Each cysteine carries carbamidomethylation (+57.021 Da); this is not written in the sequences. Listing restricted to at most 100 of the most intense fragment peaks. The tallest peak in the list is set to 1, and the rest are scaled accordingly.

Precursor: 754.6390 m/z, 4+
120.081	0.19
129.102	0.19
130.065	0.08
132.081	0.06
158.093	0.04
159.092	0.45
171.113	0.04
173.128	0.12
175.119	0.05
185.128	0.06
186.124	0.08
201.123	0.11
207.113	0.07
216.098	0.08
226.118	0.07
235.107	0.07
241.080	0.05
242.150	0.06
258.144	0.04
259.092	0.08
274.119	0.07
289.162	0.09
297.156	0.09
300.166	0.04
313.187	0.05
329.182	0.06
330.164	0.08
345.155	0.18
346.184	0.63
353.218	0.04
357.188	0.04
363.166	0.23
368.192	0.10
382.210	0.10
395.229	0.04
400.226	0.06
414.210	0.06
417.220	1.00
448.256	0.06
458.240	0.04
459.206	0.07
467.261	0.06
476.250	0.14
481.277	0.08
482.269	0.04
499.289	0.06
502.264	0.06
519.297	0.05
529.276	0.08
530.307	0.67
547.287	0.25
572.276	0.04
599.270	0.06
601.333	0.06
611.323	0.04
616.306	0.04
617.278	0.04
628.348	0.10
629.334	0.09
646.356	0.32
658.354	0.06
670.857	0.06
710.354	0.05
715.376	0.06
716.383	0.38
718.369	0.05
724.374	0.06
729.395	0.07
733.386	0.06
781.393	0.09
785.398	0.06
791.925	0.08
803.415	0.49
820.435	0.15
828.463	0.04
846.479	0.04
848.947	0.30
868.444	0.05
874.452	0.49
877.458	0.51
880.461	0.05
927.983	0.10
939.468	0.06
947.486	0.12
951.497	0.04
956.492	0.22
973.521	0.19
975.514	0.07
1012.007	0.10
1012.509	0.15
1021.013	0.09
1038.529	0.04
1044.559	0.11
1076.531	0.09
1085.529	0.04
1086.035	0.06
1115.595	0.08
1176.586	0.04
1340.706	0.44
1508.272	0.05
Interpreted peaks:
175.12,y1 +R
289.16,y3 +GG
346.18,y4 +G
417.22,y5 +A
530.31,y6 +L
716.38,y7 +W
803.42,y8 +S
874.45,y9 +A
973.52,y10 +V
1044.56,y11 +A
1115.60,y12 +A
1340.71,y14 +PQ
670.86,y14^2
791.93,y17^2 +GGK
820.44,y18^2 +G
848.95,y19^2 +G
877.46,y20^2 +G
927.98,y21^2 +T
956.49,y22^2 +G
1021.01,y23^2 +E
1085.53,y24^2 +E
235.11,b2 +FS
363.17,b3 +Q
476.25,b4 +L
547.29,b5 +A
646.36,b6 +V
733.39,b7 +S
846.48,b8 +L
975.51,b9 +E
158.09,y1-17
785.40,y8-18
947.49,y22-18^2
1012.01,y23-18^2
1012.51,y23-17^2
1076.53,y24-18^2
1176.59,y26-18^2
345.16,b3-18
458.24,b4-18
529.28,b5-18
628.35,b6-18
629.33,b6-17
715.38,b7-18
828.46,b8-18
207.11,a2
448.26,a4
1508.27,parent^2
171.11,AV internal
173.13,SL-28 internal
185.13,LA internal
186.12,GK internal
201.12,SL internal
216.10,SQ internal
226.12,PQ internal
241.08,EE-18 internal
242.15,QL internal
258.14,AVS internal
259.09,EE internal
274.12,SW internal
297.16,PQA internal
300.17,GGGK internal
313.19,QLA internal
329.18,SQL internal
330.16,SLE internal
368.19,PQAA internal
459.21,SLEE internal
467.26,PQAAV internal
120.08,immonium F
159.09,immonium W
1086.04,y24^2 13C
Hits:
  FSQLAVSLEEGTGGGGGKPQAAVASWLAGGGR (confident)
PTMs: none; Calculated mass: 3014.5210 Da; Precursor error: +2.0 ppm; Explained intensity: 85%; Species: Homo sapiens; Order taken from the database: F1-S2, G16-K18, P19-Q20

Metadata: The specimen is from Homo sapiens. Fragmentation type: HCD.